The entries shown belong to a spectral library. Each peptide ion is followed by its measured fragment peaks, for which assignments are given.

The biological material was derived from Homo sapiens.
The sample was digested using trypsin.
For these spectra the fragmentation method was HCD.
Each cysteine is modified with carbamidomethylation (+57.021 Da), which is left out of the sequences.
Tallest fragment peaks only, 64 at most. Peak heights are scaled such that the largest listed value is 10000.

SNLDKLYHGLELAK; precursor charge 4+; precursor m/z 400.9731
102.055|784 [immonium E]
104.053|4583
110.072|3767 [immonium H]
115.051|1221
120.081|10000
129.103|4399 [y1-H2O]
130.087|2208 [y1-NH3]
136.076|954 [immonium Y]
147.113|3035 [y1]
157.061|1368
159.077|1019
175.119|1670
183.113|749
185.056|621 [b2-NH3]
185.165|660
186.088|1267
186.124|834
187.072|892
200.139|1732 [y2-H2O]
201.070|667
201.124|734 [y2-NH3]
202.083|1523 [b2]
218.150|2025 [y2]
219.080|955
235.108|775
245.077|1550
247.075|787
263.102|677
288.203|775
292.169|1774
301.112|1409
322.188|656
331.234|1141 [y3]
333.188|920
348.711|777
358.160|704
384.224|1213 [y7^2]
405.258|620
425.264|2052
446.273|1952
460.276|615 [y4]
460.769|704
461.273|792
465.754|645 [y8^2]
467.271|787 [y12^3]
467.605|1158 [y12^3 isotope]
469.777|762
499.609|1344
499.944|1476
506.245|690 [b9-NH3^2]
522.299|786 [y9^2]
527.288|1942
534.784|716
535.286|920
556.303|2942
583.332|1896
586.346|773 [y10^2]
589.310|665
630.383|1854 [y6]
643.859|1255 [y11^2]
669.387|3435
696.418|969
767.441|695 [y7]
768.452|1147
Reliability: high

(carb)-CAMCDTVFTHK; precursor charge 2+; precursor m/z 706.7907
104.053|1129 [immonium M]
110.072|1815 [immonium H]
120.081|1172 [immonium F]
129.102|1824 [y1-H2O]
130.086|960 [y1-NH3]
133.043|4722 [immonium C(cam)]
136.076|1995
147.113|2045 [y1]
159.022|1140
175.090|715
176.049|4377 [a1]
184.072|4048
198.087|1532
204.044|5298 [b1]
204.080|2476
207.112|1390
216.098|4124
230.060|875
232.075|2239
239.114|1309 [TH internal]
244.165|1614
258.054|1201
266.161|2338 [y2-H2O]
275.080|10000 [b2]
283.176|1614
284.172|4724 [y2]
301.187|1399
311.172|4036
313.096|1876
329.181|5264
348.201|731
363.116|1439 [AMC internal]
385.219|2764 [y3]
397.257|677
400.219|2383
406.122|1254 [b3]
514.268|983
532.289|3979 [y4]
543.314|809
569.756|1102 [y9^2]
571.284|1223
613.353|756
631.366|9434
670.353|1004
685.290|1133
685.804|859
698.802|756
731.420|849
732.404|2754 [y6]
744.452|1533
798.446|879
802.456|757
847.429|4155 [y7]
900.540|1268
957.563|2194
989.456|1312 [y8-H2O]
1007.462|8735 [y8]
1014.585|7979
1048.546|1218
1085.622|6641
1120.481|824 [y9-H2O]
1138.504|4458 [y9]
1179.577|731
1209.538|4646 [y10]
Reliability: high